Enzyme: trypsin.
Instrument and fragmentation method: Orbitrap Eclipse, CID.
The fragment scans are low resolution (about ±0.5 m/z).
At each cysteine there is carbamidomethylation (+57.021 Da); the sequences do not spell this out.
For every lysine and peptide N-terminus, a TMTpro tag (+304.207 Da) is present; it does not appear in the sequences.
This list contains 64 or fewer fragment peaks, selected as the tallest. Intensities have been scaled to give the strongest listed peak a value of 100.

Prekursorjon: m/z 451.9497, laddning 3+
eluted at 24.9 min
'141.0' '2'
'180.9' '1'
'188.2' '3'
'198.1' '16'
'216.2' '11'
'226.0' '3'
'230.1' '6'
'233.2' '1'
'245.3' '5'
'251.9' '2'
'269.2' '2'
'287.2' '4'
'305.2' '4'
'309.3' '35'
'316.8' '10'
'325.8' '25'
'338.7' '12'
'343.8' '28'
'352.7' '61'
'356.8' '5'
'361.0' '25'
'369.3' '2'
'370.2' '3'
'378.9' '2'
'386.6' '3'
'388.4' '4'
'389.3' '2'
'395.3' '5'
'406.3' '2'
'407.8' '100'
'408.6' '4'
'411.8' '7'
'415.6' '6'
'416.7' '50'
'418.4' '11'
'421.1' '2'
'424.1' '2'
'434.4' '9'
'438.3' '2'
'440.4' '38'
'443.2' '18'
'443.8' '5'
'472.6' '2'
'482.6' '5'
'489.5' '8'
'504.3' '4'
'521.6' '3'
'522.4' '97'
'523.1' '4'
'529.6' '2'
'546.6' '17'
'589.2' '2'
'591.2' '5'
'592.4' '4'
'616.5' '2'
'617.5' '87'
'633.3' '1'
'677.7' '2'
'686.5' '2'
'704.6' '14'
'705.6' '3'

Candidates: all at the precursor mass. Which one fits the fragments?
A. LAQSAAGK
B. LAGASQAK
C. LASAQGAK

Candidate B. Matched ions (b and y): 7 for A, 9 for B and 5 for C.

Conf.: 0.99
Interpreted peaks:
ion	m/z
y2	522.4
y3^2	325.8
b1	418.4
b2	489.5
b3	546.6
b4	617.5
b4^2	309.3
b5	704.6
b5^2	352.7
b6^2	416.7
y1-NH3	434.4
b5-H2O^2	343.8
b6-H2O^2	407.8
b5 M+1	705.6